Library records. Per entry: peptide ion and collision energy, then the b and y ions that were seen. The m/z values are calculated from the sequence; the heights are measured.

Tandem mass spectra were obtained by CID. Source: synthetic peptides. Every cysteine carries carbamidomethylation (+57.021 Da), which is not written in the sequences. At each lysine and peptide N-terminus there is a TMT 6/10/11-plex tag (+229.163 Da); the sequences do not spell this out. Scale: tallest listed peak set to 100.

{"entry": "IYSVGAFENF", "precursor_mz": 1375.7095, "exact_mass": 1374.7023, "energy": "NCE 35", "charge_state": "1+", "peak_list": [[506.318, 22, "b2"], [556.240, 2, "y4"], [593.350, 42, "b3"], [692.418, 44, "b4"], [749.440, 55, "b5"], [783.367, 2, "y7"], [820.477, 84, "b6"], [870.399, 2, "y8"], [967.545, 68, "b7"], [1033.463, 9, "y9"], [1096.588, 100, "b8"], [1210.631, 76, "b9"]]}

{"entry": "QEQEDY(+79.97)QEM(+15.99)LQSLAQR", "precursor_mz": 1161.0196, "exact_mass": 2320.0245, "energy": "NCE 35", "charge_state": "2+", "peak_list": [[358.229, 6, "b1"], [374.215, 3, "y3"], [487.271, 20, "b2"], [574.331, 14, "y5"], [615.330, 16, "b3"], [702.389, 7, "y6"], [744.373, 15, "b4"], [789.337, 3, "y12²⁺"], [815.473, 19, "y7"], [853.858, 2, "y13²⁺"], [859.399, 70, "b5"], [917.888, 100, "y14²⁺"], [962.509, 8, "y8"], [1091.551, 19, "y9"], [1102.429, 6, "b6"], [1219.610, 3, "y10"], [1230.488, 11, "b7"], [1359.530, 23, "b8"], [1462.640, 27, "y11"], [1506.566, 9, "b9"], [1577.667, 8, "y12"], [1619.650, 8, "b10"], [1706.709, 3, "y13"], [1747.708, 8, "b11"], [1947.824, 6, "b13"]]}

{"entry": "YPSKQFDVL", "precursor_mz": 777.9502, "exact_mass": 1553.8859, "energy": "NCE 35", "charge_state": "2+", "peak_list": [[393.234, 12, "b1"], [467.792, 1, "b4²⁺"], [531.821, 3, "b5²⁺"], [581.837, 2, "y8²⁺"], [605.355, 3, "b6²⁺"], [662.869, 100, "b7²⁺"], [712.403, 23, "b8²⁺"], [1162.667, 19, "y8"]]}

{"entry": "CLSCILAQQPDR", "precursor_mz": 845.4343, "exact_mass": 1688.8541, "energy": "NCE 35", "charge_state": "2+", "peak_list": [[387.199, 14, "y3"], [390.201, 34, "b1"], [503.285, 20, "b2"], [515.257, 11, "y4"], [550.779, 2, "y9²⁺"], [590.317, 12, "b3"], [643.316, 14, "y5"], [714.353, 32, "y6"], [750.348, 22, "b4"], [827.437, 100, "y7"], [863.432, 30, "b5"], [940.521, 12, "y8"], [976.516, 43, "b6"], [1047.553, 31, "b7"], [1100.552, 19, "y9"], [1175.611, 30, "b8"], [1187.584, 44, "y10"], [1300.668, 34, "y11"], [1303.670, 40, "b9"], [1515.750, 43, "b11"]]}

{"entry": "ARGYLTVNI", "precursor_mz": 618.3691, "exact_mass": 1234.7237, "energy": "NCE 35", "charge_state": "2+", "peak_list": [[246.145, 10, "y2"], [339.200, 2, "b4²⁺"], [345.213, 2, "y3"], [395.742, 6, "b5²⁺"], [446.261, 25, "y4"], [457.308, 4, "b2"], [495.800, 54, "b7²⁺"], [514.330, 2, "b3"], [552.822, 100, "b8²⁺"], [559.345, 2, "y5"], [677.393, 4, "b4"], [790.477, 10, "b5"], [891.525, 16, "b6"], [935.531, 1, "y8"], [990.593, 37, "b7"], [1104.636, 6, "b8"]]}

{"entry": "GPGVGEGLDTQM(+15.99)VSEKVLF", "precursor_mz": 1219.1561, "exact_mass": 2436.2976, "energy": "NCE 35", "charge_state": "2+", "peak_list": [[441.266, 5, "b3"], [540.334, 16, "b4"], [597.356, 11, "b5"], [663.370, 5, "y9²⁺"], [726.398, 32, "b6"], [735.497, 16, "y4"], [771.408, 16, "y11²⁺"], [783.420, 11, "b7"], [827.950, 11, "y12²⁺"], [856.461, 11, "y13²⁺"], [864.539, 11, "y5"], [896.504, 5, "b8"], [920.982, 16, "y14²⁺"], [949.493, 32, "y15²⁺"], [951.571, 26, "y6"], [999.027, 58, "y16²⁺"], [1011.531, 100, "b9"], [1027.537, 21, "y17²⁺"], [1030.540, 63, "b16²⁺"], [1050.640, 21, "y7"], [1076.064, 21, "y18²⁺"], [1080.075, 74, "b17²⁺"], [1112.578, 79, "b10"], [1136.617, 95, "b18²⁺"], [1197.675, 26, "y8"], [1240.637, 21, "b11"], [1325.734, 5, "y9"], [1387.672, 5, "b12"], [1426.781, 42, "y10"], [1486.741, 16, "b13"], [1541.808, 11, "y11"], [1573.773, 11, "b14"], [1654.892, 5, "y12"], [1702.816, 16, "b15"], [1711.914, 26, "y13"], [1840.956, 5, "y14"], [1897.978, 16, "y15"]]}